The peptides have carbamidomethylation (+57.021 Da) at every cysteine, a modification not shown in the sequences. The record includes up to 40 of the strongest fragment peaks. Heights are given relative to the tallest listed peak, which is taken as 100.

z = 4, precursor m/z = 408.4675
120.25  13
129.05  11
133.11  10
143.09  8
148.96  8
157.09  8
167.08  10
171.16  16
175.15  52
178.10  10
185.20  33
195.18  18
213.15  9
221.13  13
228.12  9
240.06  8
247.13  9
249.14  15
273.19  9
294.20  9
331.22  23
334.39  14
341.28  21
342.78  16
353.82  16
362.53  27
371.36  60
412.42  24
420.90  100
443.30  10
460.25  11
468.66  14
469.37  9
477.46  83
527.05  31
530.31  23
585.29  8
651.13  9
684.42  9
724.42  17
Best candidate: LGCTFVIVGHSERR - very strong, 99%
PTMs: only the fixed ones; Chemical formula: C70H115N23O20S; Precursor error: -0.0 ppm; Intensity explained: 61%; Cleavages seen: 9 of 13; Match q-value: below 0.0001; From protein: Triosephosphate isomerase (tpiA, A0QWW4); Location: 91-104; Neutral mass: 1629.841 Da
Fragment assignments: 120.25: imm. F, 143.09: a2, 157.09: y1-H2O, 171.16: b2, 175.15: y1, 331.22: y2, 342.78: y5 2+, 371.36: y6 2+, 420.90: y7 2+, 443.30: y3-NH3, 460.25: y3, 477.46: y8 2+, 527.05: y9 2+, 530.31: y4-NH3, 651.13: y11 2+ or b12 2+, 684.42: y5, 724.42: y6-NH3

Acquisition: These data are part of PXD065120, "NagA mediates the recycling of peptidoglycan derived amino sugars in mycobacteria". Organism(s): Mycolicibacterium smegmatis. Sample conditions: material: whole cells; medium: Middlebrook 7H9; time: mid-exponential phase (OD600 0.8); genotype: wild type. Digestion: trypsin. MS instrument: Orbitrap Fusion. Low-resolution MS/MS; allow 0.5 m/z on fragment masses.